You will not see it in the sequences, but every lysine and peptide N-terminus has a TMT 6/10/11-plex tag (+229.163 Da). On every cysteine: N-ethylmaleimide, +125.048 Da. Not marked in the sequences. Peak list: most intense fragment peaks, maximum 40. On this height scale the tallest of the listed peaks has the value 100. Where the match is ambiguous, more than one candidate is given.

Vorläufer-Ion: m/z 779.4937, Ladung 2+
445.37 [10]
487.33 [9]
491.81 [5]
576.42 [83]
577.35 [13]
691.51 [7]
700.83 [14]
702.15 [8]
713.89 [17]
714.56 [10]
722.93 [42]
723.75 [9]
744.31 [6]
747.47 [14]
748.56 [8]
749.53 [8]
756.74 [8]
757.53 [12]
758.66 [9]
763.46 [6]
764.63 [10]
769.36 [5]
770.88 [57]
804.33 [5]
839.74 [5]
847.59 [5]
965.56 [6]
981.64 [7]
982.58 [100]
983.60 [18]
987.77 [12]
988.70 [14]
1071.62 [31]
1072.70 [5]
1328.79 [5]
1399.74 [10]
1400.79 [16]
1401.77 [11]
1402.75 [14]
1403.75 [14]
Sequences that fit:
1. TRPGLIDSKL (firm)
Mods: only the fixed ones
Formula: C64[13C]8H126N16[15N]2O19
Calculated mass: 1556.9656 Da
Precursor error: +4.7 ppm
Explained intensity: 55%
Cleavages seen: 5 of 9
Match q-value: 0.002
Measured neutral mass: 1556.973 Da
Order not fixed by the main ion series: T1-R2, P3-L5, S8-K9
Interpreted peaks: 982.58 is b7, 576.42 is y3, 770.88 is parent-H2O^2+, 1071.62 is y8, 983.60 is b7 iso1, 713.89 is b9^2+, 577.35 is y3 iso1, 487.33 is b2, 691.51 is y4, 965.56 is b7-NH3, 804.33 is y5, 491.81 is b7^2+, 1072.70 is y8 iso1

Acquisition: The sample analysed here came from Mus musculus. The study developed a mass spectrometric method to detect selenium incorporated into proteins in place of sulfur, focusing on thermogenic adipose tissue in mice. It examined facultative selenocysteine incorporation at cysteine sites such as UCP1 C253 and the effect of dietary selenium supplementation. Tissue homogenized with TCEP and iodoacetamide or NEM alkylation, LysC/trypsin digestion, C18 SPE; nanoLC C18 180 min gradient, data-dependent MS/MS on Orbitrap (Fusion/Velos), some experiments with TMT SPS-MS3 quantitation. The digesting enzyme was trypsin. Fragmentation: CID; instrument: LTQ Orbitrap Velos. Low-resolution MS/MS; allow 0.5 m/z on fragment masses.